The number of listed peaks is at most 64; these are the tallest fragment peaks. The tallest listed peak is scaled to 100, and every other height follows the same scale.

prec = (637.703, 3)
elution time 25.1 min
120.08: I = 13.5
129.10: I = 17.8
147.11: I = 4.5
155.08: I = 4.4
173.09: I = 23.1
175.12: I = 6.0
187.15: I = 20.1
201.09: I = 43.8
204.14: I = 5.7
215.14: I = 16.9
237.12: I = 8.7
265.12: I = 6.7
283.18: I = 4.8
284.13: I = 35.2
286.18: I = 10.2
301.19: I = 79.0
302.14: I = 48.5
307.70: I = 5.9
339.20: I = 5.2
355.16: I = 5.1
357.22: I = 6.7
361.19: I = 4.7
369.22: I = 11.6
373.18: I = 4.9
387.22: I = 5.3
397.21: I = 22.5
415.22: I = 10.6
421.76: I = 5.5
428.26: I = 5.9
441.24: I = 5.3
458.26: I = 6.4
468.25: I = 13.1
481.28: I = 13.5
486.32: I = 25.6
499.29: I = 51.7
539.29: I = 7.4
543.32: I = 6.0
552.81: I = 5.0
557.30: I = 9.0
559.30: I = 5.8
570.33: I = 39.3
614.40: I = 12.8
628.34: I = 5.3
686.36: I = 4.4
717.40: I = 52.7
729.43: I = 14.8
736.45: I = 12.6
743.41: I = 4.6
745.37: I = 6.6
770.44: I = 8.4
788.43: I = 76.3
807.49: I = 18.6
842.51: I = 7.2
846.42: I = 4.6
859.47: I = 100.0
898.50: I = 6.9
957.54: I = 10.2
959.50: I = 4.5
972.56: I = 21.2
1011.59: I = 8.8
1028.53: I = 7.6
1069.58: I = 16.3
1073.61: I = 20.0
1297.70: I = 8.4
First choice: GLVRPGGVAFDLDKPTIR
P(correct): 90%
Could also be: none in contention
Formula: C86H143N25O24
Theoretical neutral mass: 1910.0738 Da
Share of listed intensity explained: 13%
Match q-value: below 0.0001
Protein match: Hydrogenase (C3Y92_16515, A0A4P6HTH3)
Position in protein: 282-299
Neutral mass: 1910.087 Da
Residues whose order the peaks leave open: G1-R4, P5-V8, K14-I17
What each peak is: 807.49 [b9]; 1069.58 [b11]; 729.43 [y6]; 120.08 [F immonium]; 614.40 [y5]; 736.45 [b8]; 957.54 [y8]; 1297.70 [b13]; 842.51 [y7]; 175.12 [y1]; 307.70 [y5²⁺]; 421.76 [y7²⁺]; 552.81 [y9²⁺]; 743.41 [y14²⁺]
Probably co-isolated: AETLAAFAPTPGK, charge 2, m/z 637.35; its peaks: 147.11 [y1]; 201.09 [b2]; 204.14 [y2]; 301.19 [y3]; 302.14 [b3]; 415.22 [b4]; 499.29 [y5]; 557.30 [b6]; 570.33 [y6]; 717.40 [y7]; 788.43 [y8]; 859.47 [y9]; 972.56 [y10]; 1073.61 [y11]

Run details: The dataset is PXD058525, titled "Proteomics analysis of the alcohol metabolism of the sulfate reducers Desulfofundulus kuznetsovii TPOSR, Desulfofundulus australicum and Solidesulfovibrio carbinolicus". Experimental condition: material: cells; genotype: wild type; treatment: electron donor: ethanol; dose: 20 mM; medium: sulfate basal medium with cobalt and vitamin B12; time: mid-exponential phase. Digestion enzyme: trypsin. Recorded with HCD fragmentation (instrument: Orbitrap Exploris 480).